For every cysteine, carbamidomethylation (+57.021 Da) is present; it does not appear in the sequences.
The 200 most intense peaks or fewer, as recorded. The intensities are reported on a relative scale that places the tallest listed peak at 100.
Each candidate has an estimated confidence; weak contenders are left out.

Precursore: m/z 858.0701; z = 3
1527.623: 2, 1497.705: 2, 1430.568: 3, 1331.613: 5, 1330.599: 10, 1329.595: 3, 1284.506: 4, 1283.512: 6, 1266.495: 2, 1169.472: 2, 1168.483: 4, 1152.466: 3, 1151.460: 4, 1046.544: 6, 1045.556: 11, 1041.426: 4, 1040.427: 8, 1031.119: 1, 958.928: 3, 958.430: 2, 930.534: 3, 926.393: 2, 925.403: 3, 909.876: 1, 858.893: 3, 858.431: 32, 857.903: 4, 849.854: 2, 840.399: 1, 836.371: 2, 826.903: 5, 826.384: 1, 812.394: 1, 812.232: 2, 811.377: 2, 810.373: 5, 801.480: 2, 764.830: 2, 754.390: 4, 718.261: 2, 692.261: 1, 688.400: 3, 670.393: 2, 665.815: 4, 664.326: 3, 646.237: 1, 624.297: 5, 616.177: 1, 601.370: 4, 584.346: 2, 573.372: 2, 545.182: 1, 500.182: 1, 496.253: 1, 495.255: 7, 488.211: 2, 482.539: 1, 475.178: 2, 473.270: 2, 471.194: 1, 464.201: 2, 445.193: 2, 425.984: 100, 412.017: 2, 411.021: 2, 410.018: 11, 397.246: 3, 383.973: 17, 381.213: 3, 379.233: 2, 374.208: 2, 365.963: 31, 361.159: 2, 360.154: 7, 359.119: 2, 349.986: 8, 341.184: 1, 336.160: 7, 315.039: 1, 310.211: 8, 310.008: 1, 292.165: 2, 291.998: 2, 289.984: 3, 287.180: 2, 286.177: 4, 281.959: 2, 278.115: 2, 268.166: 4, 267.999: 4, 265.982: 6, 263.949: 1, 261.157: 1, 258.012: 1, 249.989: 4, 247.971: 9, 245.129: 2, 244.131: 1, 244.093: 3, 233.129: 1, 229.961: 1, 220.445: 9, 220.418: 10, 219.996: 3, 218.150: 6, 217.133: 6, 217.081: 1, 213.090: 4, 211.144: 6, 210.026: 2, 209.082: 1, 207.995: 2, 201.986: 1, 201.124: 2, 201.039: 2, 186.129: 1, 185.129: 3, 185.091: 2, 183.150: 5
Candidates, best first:
- KYPIVSIEDPFDQDDWENYAK	99%
Cleavages seen: 16 of 20 | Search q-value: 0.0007
Peak labels:
- b9, 1045.556
- y8, 1040.427
- y4, 495.255
- y10, 1283.512
- y2, 218.150
- y6, 810.373
- y5, 624.297
- y9-NH3, 1151.460
- y10 13C, 1284.506
- b5, 601.370
- y9, 1168.483
- y8 13C, 1041.426
- b6, 688.400
- y7, 925.403
- y3, 381.213
- y9-NH3 13C, 1152.466
- y11, 1430.568
- b8, 930.534
- y2-NH3, 201.124
- y6 13C, 811.377
- y10-NH3, 1266.495
- b7, 801.480
- b6-H2O, 670.393
- b5-NH3, 584.346
- a5, 573.372
- y12, 1527.623
- b2, 292.165

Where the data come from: The sample was obtained from Plasmodium falciparum 3D7. Interaction partners of the Plasmodium falciparum RING-box protein Rbx1 were identified by Myc-Trap immunoprecipitation from parasites episomally expressing myc-tagged PfRbx1. Wild type D10 parasites processed the same way served as the control, with three experiments each. Experimental condition: genotype: episomal PfRbx1-myc expression; treatment: Myc-Trap immunoprecipitation; extract: anti-Myc immunoprecipitate eluate. Protein digestion was performed with trypsin. Tandem mass spectra were obtained on Q Exactive HF by means of HCD fragmentation.